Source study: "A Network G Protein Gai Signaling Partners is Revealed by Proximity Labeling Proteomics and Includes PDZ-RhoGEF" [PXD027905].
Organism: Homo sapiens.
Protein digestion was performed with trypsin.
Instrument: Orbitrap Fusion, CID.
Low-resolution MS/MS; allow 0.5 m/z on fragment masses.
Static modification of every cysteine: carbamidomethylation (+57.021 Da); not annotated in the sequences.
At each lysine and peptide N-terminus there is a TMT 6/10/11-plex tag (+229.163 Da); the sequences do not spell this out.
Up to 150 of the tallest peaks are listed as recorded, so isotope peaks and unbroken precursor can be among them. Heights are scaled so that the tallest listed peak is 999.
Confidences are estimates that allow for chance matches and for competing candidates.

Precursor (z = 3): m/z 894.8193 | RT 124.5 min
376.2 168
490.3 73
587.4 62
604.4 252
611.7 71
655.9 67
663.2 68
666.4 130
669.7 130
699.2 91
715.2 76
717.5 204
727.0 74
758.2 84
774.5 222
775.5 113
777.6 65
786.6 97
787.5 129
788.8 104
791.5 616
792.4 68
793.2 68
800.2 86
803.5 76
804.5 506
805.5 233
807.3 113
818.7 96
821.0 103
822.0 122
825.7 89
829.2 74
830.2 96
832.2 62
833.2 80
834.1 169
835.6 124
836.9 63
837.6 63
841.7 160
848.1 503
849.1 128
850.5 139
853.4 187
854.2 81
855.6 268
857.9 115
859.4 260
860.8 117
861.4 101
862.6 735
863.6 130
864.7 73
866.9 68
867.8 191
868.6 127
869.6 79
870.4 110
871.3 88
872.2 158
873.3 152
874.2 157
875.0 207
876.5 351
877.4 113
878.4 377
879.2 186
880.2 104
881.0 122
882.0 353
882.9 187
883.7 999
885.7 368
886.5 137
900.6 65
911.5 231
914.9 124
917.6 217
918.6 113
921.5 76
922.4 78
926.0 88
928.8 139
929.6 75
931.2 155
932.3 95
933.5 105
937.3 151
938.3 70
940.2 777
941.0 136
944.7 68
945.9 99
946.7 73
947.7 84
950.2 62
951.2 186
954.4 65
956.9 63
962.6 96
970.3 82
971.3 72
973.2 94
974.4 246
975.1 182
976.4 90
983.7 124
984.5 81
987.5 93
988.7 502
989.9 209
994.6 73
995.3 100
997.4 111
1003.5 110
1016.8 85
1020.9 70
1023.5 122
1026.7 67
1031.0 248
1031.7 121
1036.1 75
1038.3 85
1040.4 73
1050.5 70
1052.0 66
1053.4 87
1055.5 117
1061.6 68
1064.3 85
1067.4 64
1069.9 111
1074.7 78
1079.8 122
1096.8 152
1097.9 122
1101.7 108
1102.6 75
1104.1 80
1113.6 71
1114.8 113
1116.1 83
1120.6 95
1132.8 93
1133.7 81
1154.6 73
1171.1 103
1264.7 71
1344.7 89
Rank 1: SLVMNHPACVNEIALSLNNK (prob. 0.99)
Precursor mass error: -1.4 ppm
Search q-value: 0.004
Protein's organism: Homo sapiens
Observed mass: 2681.436 Da
Cleavage: one end was not made by the enzyme
Order not shown by the fragments: S1-N5, P7-V10
Ion assignments:
| m/z | ion |
|---|---|
| 376.2 | y1 |
| 490.3 | y2 |
| 604.4 | y3 |
| 717.5 | y4 |
| 804.5 | y5 |
| 917.6 | y6 |
| 988.7 | y7 |
| 1101.7 | y8 |
| 1344.7 | y10 |
| 774.5 | b5 |
| 911.5 | b6 |
| 727.0 | b11 2+ |
| 791.5 | b12 2+ |
| 848.1 | b13 2+ |
| 883.7 | b14 2+ |
| 940.2 | b15 2+ |
| 983.7 | b16 2+ |
| 787.5 | y5-NH3 |
| 900.6 | y6-NH3 |
| 1061.6 | b8-H2O |
| 775.5 | b5 iso1 |
| 805.5 | y5 iso1 |
| 918.6 | y6 iso1 |
| 1102.6 | y8 iso1 |